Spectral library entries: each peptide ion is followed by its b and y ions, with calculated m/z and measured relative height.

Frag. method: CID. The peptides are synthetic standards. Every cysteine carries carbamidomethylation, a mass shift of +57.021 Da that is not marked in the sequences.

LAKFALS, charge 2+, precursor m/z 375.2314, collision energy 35
185.13 | 35 <b_2> / 219.13 | 9 <y_2> / 290.17 | 1 <y_3> / 313.22 | 3 <b_3> / 318.69 | 2 <y_6++> /
322.71 | 49 <b_6++> / 437.24 | 4 <y_4> / 460.29 | 5 <b_4> / 531.33 | 14 <b_5> / 565.33 | 99 <y_5> /
636.37 | 29 <y_6> / 644.41 | 100 <b_6>

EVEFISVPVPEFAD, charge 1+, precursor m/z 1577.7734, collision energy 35
578.25 | 24 <y_5> / 618.31 | 1 <b_5> / 774.37 | 100 <y_7> / 804.41 | 7 <b_7> / 873.44 | 8 <y_8> /
960.47 | 9 <y_9> / 1000.53 | 3 <b_9> / 1073.55 | 3 <y_10> / 1220.62 | 2 <y_11> / 1226.63 | 2 <b_11> /
1349.66 | 2 <y_12> / 1373.70 | 2 <b_12> / 1444.74 | 4 <b_13>

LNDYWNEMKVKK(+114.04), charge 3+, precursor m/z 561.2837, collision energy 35
228.13 | 11 <b_2> / 261.16 | 4 <y_1> / 308.71 | 1 <y_4++> / 343.16 | 7 <b_3> / 374.23 | 5 <y_5++> /
389.25 | 2 <y_2> / 438.75 | 2 <y_6++> / 488.32 | 5 <y_3> / 495.77 | 17 <y_7++> / 506.22 | 5 <b_4> /
588.81 | 44 <y_8++> / 616.41 | 2 <y_4> / 647.30 | 2 <b_10++> / 670.34 | 26 <y_9++> / 692.30 | 2 <b_5> /
711.35 | 1 <b_11++> / 727.86 | 100 <y_10++> / 747.45 | 3 <y_5> / 784.88 | 52 <y_11++>

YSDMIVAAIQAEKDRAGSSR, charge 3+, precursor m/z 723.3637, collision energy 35
251.10 | 2 <b_2> / 317.17 | 2 <y_6++> / 366.13 | 10 <b_3> / 374.69 | 3 <y_7++> / 438.74 | 2 <y_8++> /
477.24 | 3 <y_5> / 497.17 | 5 <b_4> / 503.26 | 2 <y_9++> / 538.78 | 3 <y_10++> / 602.81 | 8 <y_11++> /
610.25 | 8 <b_5> / 633.34 | 13 <y_6> / 659.35 | 12 <y_12++> / 694.87 | 31 <y_13++> / 709.32 | 30 <b_6> /
710.86 | 13 <b_13++> / 730.38 | 9 <y_14++> / 748.37 | 2 <y_7> / 768.37 | 3 <b_14++> / 780.36 | 100 <b_7> /
836.46 | 39 <y_16++> / 846.42 | 1 <b_15++> / 851.40 | 2 <b_8> / 881.94 | 3 <b_16++> / 901.98 | 10 <y_17++> /
910.45 | 2 <b_17++> / 953.97 | 2 <b_18++> / 959.49 | 41 <y_18++> / 964.48 | 3 <b_9> / 997.49 | 2 <b_19++> /
1003.01 | 14 <y_19++> / 1076.54 | 1 <y_10> / 1317.69 | 1 <y_12>

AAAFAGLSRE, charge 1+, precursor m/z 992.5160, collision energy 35
304.16 | 3 <y_2> / 361.19 | 5 <b_4> / 391.19 | 2 <y_3> / 432.22 | 6 <b_5> / 489.25 | 12 <b_6> /
504.28 | 7 <y_4> / 561.30 | 11 <y_5> / 602.33 | 21 <b_7> / 632.34 | 18 <y_6> / 689.36 | 6 <b_8> /
779.40 | 13 <y_7> / 845.46 | 100 <b_9> / 850.44 | 14 <y_8> / 921.48 | 7 <y_9>

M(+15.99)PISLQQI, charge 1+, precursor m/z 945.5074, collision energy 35
358.18 | 27 <b_3> / 388.22 | 13 <y_3> / 445.21 | 15 <b_4> / 501.30 | 7 <y_4> / 558.30 | 31 <b_5> /
588.34 | 50 <y_5> / 686.35 | 96 <b_6> / 701.42 | 21 <y_6> / 798.47 | 7 <y_7> / 814.41 | 100 <b_7>

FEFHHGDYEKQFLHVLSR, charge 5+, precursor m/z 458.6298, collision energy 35
175.12 | 4 <y_1> / 237.66 | 8 <y_4++> / 262.15 | 12 <y_2> / 277.12 | 27 <b_2> / 306.18 | 12 <y_5++> /
333.86 | 4 <y_8+++> / 349.66 | 4 <b_5++> / 362.73 | 4 <y_6++> / 375.24 | 46 <y_3> / 376.56 | 8 <y_9+++> /
419.58 | 4 <y_10+++> / 430.86 | 8 <b_10+++> / 435.68 | 15 <b_7++> / 436.26 | 27 <y_7++> / 474.30 | 100 <y_4> /
500.29 | 15 <y_8++> / 517.21 | 8 <b_8++> / 522.57 | 4 <b_12+++> / 531.28 | 15 <y_13+++> / 560.26 | 8 <b_13+++> /
561.25 | 8 <b_4> / 564.34 | 8 <y_9++> / 576.97 | 88 <y_14+++> / 581.73 | 23 <b_9++> / 605.95 | 23 <b_14+++> /
611.36 | 8 <y_5> / 622.65 | 8 <y_15+++> / 628.86 | 8 <y_10++> / 638.97 | 8 <b_15+++> / 645.78 | 15 <b_10++> /
839.89 | 4 <b_13++>

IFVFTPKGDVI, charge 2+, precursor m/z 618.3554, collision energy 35
231.17 | 4 <y_2> / 261.16 | 49 <b_2> / 360.23 | 28 <b_3> / 417.25 | 3 <b_7++> / 488.28 | 19 <y_9++> /
503.27 | 10 <b_9++> / 507.30 | 15 <b_4> / 531.31 | 6 <y_5> / 552.81 | 70 <b_10++> / 561.81 | 21 <y_10++> /
608.34 | 22 <b_5> / 628.37 | 37 <y_6> / 705.40 | 3 <b_6> / 729.41 | 45 <y_7> / 833.49 | 10 <b_7> /
876.48 | 84 <y_8> / 975.55 | 100 <y_9> / 1005.54 | 19 <b_9> / 1104.61 | 57 <b_10> / 1122.62 | 3 <y_10>

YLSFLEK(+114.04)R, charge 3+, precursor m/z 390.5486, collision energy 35
175.12 | 4 <y_1> / 209.13 | 4 <y_2++> / 273.65 | 5 <y_3++> / 277.15 | 31 <b_2> / 330.20 | 14 <y_4++> /
364.19 | 3 <b_3> / 403.73 | 6 <y_5++> / 417.26 | 29 <y_2> / 447.25 | 100 <y_6++> / 503.79 | 17 <y_7++> /
511.26 | 11 <b_4> / 546.30 | 39 <y_3> / 624.34 | 6 <b_5> / 659.38 | 19 <y_4>